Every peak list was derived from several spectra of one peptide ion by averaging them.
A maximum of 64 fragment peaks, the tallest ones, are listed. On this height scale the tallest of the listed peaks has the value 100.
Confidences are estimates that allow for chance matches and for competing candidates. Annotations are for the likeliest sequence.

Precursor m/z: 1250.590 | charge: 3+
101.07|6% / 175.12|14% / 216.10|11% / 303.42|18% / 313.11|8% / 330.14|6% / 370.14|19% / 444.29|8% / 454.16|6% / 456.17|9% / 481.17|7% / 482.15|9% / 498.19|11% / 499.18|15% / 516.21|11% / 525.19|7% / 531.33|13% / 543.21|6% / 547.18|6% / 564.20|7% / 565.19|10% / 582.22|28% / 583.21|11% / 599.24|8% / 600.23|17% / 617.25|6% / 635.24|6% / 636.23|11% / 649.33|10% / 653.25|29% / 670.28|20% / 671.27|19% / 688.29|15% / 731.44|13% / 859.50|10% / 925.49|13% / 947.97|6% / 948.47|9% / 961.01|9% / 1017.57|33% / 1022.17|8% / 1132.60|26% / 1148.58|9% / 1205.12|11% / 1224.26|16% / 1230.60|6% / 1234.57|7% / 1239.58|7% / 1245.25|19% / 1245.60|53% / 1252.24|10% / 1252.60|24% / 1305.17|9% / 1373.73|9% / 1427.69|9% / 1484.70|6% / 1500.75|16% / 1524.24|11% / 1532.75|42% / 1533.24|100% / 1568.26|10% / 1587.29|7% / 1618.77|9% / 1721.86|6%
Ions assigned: 175.12 is y1 +R, 444.29 is y4 +GLV, 531.33 is y5 +S, 731.44 is y7 +SL, 859.50 is y8 +Q, 1017.57 is y10 +SA, 1132.60 is y11 +D, 1373.73 is y13 +QI, 216.10 is b2 +QS, 330.14 is b3 +N, 516.21 is b5 +GE, 617.25 is b6 +T, 688.29 is b7 +A, 313.11 is b3-NH3, 370.14 is b4-NH3, 498.19 is b5-H2O, 499.18 is b5-NH3, 599.24 is b6-H2O, 600.23 is b6-NH3, 670.28 is b7-H2O, 671.27 is b7-NH3, 101.07 is a1
Sequence: QSNGETAPN(+0.98)DESINN(+0.98)M(+15.99)LAKGTWQIDSAQSLSGLVR, 0.30; else QSNGETAPNDESIN(+0.98)N(+0.98)M(+15.99)LAKGTWQIDSAQSLSGLVR, 0.30; else QSNGETAPN(+0.98)DESIN(+0.98)NM(+15.99)LAKGTWQIDSAQSLSGLVR, 0.25

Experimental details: Sample species: Escherichia coli. Frag. method: HCD.